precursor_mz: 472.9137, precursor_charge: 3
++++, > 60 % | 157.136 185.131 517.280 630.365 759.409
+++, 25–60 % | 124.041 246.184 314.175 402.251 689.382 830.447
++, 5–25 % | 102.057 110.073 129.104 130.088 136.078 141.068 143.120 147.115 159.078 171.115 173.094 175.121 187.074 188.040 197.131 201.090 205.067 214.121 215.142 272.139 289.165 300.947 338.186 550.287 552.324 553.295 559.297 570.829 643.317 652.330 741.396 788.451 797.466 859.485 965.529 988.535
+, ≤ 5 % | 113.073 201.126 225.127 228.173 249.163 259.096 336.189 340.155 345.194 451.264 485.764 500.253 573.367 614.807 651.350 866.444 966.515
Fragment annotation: 102.06 [immonium E] | 110.07 [immonium H] | 136.08 [immonium Y] | 143.12 [a2] | 171.12 [b2] | 175.12 [y1] | 336.19 [y5-H2O 2+] | 338.19 [y2] | 345.19 [y5 2+] | 485.76 [y8-H2O 2+] | 550.29 [y9-H2O 2+] | 552.32 [y4] | 559.30 [y9 2+] | 614.81 [y10-H2O 2+] | 643.32 [y11-H2O 2+] | 652.33 [y11 2+] | 689.38 [y5] | 788.45 [y6] | 859.49 [y7] | 988.54 [y8]
Peptide matches:
1) LGEEEAVHTLYR, 99%
Mods: none
Matched intensity: 17%
Bond coverage: 10 of 11
Protein: Class I SAM-dependent RNA methyltransferase (RAK27_17705, A0AAW9JYW0)
Position in protein: 310-321
Organism: Carnobacterium maltaromaticum
Measured neutral mass: 1415.719 Da
Order taken from the database: T9-L10
Further peaks fit a co-eluting peptide: LAEIDINR (2+), giving 185.13 [b2] | 289.17 [y2] | 314.18 [b3] | 402.25 [y3] | 517.28 [y4] | 630.37 [y5] | 759.41 [y6] | 830.45 [y7]

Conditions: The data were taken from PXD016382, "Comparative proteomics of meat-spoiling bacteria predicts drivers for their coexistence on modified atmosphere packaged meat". The sample: material: bacterial cells; medium: meat simulation medium; time: exponential growth phase. The sample was digested using trypsin. Note that the data were acquired on Q Exactive HF-X with HCD fragmentation.